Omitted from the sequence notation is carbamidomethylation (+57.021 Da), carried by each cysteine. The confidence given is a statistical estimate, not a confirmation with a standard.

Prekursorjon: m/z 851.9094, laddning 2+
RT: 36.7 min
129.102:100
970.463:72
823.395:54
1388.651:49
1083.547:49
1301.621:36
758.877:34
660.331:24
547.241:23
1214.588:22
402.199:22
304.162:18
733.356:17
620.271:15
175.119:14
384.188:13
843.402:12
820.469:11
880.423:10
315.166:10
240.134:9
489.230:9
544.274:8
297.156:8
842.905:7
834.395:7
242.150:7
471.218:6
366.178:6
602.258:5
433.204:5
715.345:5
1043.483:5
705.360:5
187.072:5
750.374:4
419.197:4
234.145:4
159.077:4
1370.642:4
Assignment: GEKSSMLFYINEER (confidence 0.99)
Chemical formula: C74H115N19O25S
Monoisotopic mass: 1701.8032 Da
Precursor error: +0.6 ppm
Bond coverage: 11 of 13
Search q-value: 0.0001
Order not shown by the fragments: G1-E2, I10-N11
What each peak is: 159.077 is a2; 175.119 is y1; 187.072 is b2; 297.156 is b3-18; 304.162 is y2; 315.166 is b3; 384.188 is b4-18; 402.199 is b4; 419.197 is internal-SSML; 433.204 is y3; 471.218 is b5-18; 489.230 is b5; 602.258 is b6-18; 620.271 is b6; 660.331 is y5; 705.360 is a7; 715.345 is b7-18; 733.356 is b7; 758.877 is y12^2; 823.395 is y6; 842.905 is precursor-18^2; 843.402 is precursor-17^2; 880.423 is b8; 970.463 is y7; 1043.483 is b9; 1083.547 is y8; 1214.588 is y9; 1301.621 is y10; 1370.642 is y11-18; 1388.651 is y11

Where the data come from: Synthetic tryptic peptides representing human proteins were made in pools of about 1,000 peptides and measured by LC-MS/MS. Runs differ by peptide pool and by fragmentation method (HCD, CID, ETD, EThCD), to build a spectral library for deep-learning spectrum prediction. Sample details: run type: standard; material: synthetic tryptic peptide pool. Spectra from Orbitrap Fusion ETD, fragmentation method HCD. Source: synthetic peptides.